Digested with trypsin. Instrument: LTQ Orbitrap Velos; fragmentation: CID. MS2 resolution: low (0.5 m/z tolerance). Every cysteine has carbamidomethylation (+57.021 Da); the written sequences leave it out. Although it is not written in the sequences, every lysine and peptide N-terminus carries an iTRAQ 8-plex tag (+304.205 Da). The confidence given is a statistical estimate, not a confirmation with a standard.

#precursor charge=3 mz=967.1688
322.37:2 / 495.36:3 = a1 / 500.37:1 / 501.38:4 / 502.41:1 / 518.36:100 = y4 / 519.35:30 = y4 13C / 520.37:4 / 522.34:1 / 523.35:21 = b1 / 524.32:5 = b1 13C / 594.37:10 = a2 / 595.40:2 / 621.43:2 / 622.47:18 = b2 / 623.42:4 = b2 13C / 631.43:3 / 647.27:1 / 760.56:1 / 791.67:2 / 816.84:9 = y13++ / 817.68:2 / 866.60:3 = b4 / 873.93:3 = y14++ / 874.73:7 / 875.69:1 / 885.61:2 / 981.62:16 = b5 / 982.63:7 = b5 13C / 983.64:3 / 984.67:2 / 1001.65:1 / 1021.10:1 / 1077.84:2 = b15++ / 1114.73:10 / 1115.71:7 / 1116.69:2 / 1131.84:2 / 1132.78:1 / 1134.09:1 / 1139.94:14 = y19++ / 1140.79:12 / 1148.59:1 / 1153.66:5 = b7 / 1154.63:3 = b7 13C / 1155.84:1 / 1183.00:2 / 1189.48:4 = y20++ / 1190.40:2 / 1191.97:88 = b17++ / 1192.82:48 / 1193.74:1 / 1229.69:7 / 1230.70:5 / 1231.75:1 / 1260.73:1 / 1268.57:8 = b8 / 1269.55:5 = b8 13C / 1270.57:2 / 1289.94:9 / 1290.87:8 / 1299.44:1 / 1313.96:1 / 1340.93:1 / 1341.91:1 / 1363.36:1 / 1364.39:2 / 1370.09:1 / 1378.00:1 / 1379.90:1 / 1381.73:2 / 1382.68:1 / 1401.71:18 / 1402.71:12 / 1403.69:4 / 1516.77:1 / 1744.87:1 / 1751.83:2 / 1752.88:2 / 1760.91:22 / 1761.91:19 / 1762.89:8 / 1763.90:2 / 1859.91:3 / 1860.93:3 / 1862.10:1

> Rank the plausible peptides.
W[+31.9898]VPFDGDDIQLEFVRIDPFVR
Probability correct: 90%
Close rivals: none